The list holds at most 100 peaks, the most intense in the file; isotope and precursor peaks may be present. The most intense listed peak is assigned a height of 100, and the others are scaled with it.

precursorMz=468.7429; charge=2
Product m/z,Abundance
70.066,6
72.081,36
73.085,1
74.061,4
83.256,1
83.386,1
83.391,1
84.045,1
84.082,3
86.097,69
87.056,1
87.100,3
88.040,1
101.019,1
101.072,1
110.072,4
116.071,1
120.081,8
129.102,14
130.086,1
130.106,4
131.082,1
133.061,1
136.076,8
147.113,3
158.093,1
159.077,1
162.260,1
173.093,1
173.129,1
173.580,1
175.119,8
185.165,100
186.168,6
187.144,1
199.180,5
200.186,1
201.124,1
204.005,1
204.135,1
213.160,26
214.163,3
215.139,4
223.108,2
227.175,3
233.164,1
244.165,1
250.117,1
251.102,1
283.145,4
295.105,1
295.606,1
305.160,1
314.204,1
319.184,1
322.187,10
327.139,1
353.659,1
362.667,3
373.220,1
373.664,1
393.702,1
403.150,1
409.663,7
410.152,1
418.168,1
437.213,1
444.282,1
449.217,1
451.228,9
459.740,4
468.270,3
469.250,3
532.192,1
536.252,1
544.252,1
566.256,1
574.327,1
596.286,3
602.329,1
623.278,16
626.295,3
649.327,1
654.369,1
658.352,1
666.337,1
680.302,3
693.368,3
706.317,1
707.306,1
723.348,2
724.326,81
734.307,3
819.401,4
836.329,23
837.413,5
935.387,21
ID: VITGDEFR
How sure: near certain, 99%
Modifications: none; Formula: C41H65N11O14; Calculated mass: 935.4712 Da; Order taken from the database: none
Fragment matches:
72.081 → imm. V
73.085 → imm. V M+1
74.061 → imm. T
84.045 → imm. E-H2O
86.097 → imm. L/I
87.100 → imm. L/I M+1
88.040 → imm. D
120.081 → imm. F
131.082 → internal TG-CO
158.093 → y1-NH3
159.077 → internal TG
175.119 → y1
185.165 → a2
186.168 → a2 M+1
187.144 → internal IT-CO
213.160 → b2
214.163 → b2 M+1
215.139 → internal IT
305.160 → y2-NH3
314.204 → b3
322.187 → y2
353.659 → y6-H2O++
362.667 → y6++
451.228 → y3
459.740 → precursor-H2O++
566.256 → y4
623.278 → y5
706.317 → y6-H2O
707.306 → y6-NH3
724.326 → y6
819.401 → y7-H2O
837.413 → y7

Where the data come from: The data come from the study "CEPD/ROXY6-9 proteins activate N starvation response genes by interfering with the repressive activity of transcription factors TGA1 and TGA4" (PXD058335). The sample derives from Arabidopsis thaliana. Sample details: strain: Col-0; material: root; treatment: biotin 150 µM, 1 h; extract: streptavidin pull-down of biotinylated proteins. Digestion was done with trypsin. MS instrument: Q Exactive HF. Fragments with a clear isotope pattern were recalculated as singly charged ions.